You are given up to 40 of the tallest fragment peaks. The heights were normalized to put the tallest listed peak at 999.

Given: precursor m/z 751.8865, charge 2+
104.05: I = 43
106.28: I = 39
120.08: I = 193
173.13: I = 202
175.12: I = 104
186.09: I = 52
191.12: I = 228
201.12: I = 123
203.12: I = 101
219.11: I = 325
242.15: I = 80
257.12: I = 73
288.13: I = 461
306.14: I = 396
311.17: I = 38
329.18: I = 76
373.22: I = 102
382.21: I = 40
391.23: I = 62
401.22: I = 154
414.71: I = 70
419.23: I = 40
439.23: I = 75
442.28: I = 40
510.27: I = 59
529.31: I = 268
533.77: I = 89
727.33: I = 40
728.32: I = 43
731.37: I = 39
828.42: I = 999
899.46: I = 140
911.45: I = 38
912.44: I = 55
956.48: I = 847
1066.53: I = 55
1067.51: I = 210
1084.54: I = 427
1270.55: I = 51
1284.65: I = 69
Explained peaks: y1 175.12 | y4 442.28 | y5 529.31 | y7 731.37 | y8 828.42 | y8++ 414.71 | y9 899.46 | y10 956.48 | y11 1084.54 | y13 1284.65 | b2 219.11 | b3 306.14 | b4 419.23 | y11-H2O 1066.53 | y11-NH3 1067.51 | y11-H2O++ 533.77 | b3-H2O 288.13 | b4-H2O 401.22 | a2 191.12 | a4 391.23 | internal SI-CO 173.13 | internal QG 186.09 | internal SI 201.12 | internal IQ 242.15 | internal QGA 257.12 | internal SIQ-H2O 311.17 | internal SIQ 329.18 | immonium F 120.08
First choice: AFSIQGAPSDSGPLR
Confidence: confident
Modified residues: none
Intensity explained: 90%
Backbone bonds with an ion: 10 of 14
Stretches of unproven order: A1-F2, S9-D10, G12-L14

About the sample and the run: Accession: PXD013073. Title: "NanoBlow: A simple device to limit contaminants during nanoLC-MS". The sample under study is from Mus musculus. Sample details: material: brain tryptic digest; dose: 500 ng peptide injected. The proteins were cleaved with trypsin. The fragmentation method was HCD, and the measurements were made on Q Exactive.